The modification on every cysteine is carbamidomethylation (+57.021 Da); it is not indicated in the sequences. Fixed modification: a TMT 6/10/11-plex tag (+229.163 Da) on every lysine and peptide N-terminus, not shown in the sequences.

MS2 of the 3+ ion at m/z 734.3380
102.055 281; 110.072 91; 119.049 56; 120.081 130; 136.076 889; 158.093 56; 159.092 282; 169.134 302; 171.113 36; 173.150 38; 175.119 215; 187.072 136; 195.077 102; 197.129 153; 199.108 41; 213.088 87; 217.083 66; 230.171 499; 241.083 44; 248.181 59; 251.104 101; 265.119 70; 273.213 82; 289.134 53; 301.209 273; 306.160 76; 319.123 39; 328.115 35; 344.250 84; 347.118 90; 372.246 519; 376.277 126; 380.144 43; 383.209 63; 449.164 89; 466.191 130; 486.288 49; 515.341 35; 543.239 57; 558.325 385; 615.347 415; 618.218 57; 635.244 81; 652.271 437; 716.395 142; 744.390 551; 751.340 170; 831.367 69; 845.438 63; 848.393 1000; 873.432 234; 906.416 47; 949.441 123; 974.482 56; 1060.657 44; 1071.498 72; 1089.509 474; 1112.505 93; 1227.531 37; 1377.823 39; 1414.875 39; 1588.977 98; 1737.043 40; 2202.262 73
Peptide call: AAWGEETDYTPVWCMR (0.99)
Molecular formula: C95[13C]4H142N23[15N]O29S2; Calculated mass: 2199.9921 Da; Precursor mass error: +0.1 ppm; Intensity explained: 87%; Backbone bonds with an ion: 15 of 15; Neutral mass: 2199.992 Da
Annotated peaks: immonium E = 102.055, immonium Y = 136.076, y1-NH3 = 158.093, immonium W = 159.092, int(PV-CO) = 169.134, int(TP-CO) = 171.113, y1 = 175.119, int(GE) = 187.072, int(PV) = 197.129, int(TP) = 199.108, int(TD) = 217.083, tag ion = 230.171, int(YT) = 265.119, a1 = 273.213, y2-NH3 = 289.134, b1 = 301.209, y2 = 306.160, int(WC-CO) = 319.123, a2 = 344.250, int(WC) = 347.118, b2 = 372.246, int(TDY) = 380.144, int(PVW) = 383.209, y3-NH3 = 449.164, y3 = 466.191, int(PVWC) = 543.239, b3 = 558.325, b4 = 615.347, y4-NH3 = 635.244, y4 = 652.271, a5 = 716.395, b5 = 744.390, y5 = 751.340, y6-NH3 = 831.367, a6 = 845.438, y6 = 848.393, b6 = 873.432, y7 = 949.441, b7 = 974.482, b8-H2O = 1071.498, b8 = 1089.509, y8 = 1112.505, y9 = 1227.531

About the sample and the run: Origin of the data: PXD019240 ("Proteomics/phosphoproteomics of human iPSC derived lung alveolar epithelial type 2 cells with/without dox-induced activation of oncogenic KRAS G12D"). The material is from Homo sapiens. Conditions of this sample: strain: iPSC line with NKX2-1 GFP and SFTPC tdTomato reporters; material: iPSC-derived alveolar epithelial type 2 cells; genotype: doxycycline-inducible KRAS G12D in AAVS1; extract: whole proteome; tmt mix: doxycycline vs vehicle. Enzyme used for proteolysis: trypsin. Instrument used: Q Exactive HF-X. Multiply charged fragments may be listed at their singly charged m/z, since the data were charge-deconvoluted.